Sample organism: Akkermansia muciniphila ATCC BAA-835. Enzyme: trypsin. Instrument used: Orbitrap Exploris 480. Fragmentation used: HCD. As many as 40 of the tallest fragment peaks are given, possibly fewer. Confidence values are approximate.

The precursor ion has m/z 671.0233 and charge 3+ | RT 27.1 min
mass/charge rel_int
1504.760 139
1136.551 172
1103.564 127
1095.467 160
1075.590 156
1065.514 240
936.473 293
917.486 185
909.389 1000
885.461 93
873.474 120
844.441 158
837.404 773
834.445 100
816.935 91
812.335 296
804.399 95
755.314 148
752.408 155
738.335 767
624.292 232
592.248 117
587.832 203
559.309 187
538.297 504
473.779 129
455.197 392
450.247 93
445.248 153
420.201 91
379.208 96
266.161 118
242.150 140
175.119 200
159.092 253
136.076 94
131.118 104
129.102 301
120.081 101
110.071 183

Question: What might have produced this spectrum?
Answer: IQHKPGTLAEVVNC(+71.04)FQR
Match probability: 90%
Other contenders: none

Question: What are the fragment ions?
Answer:
imm. H	110.07
imm. F	120.08
y1	175.12
b2	242.15
int(HK)	266.16
b3	379.21
y3	450.25
b9^2+	473.78
b10^2+	538.30
b11^2+	587.83
y4	624.29
y5	738.34
y14^2+	816.94
y6	837.40
y15^2+	885.46
y7	936.47
y8	1065.51
b10	1075.59
y9	1136.55
y13	1504.76

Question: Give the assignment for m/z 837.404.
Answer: The signal at m/z 837.404 corresponds to y6, namely the last 6 residues (VNCFQR), charge 1+.

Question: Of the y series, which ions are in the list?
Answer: y1, y3, y4, y5, y6, y7, y8, y9, y13, y14 and y15.

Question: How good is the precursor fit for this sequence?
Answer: Error in ppm: +0.6 (calculated m/z 671.0229).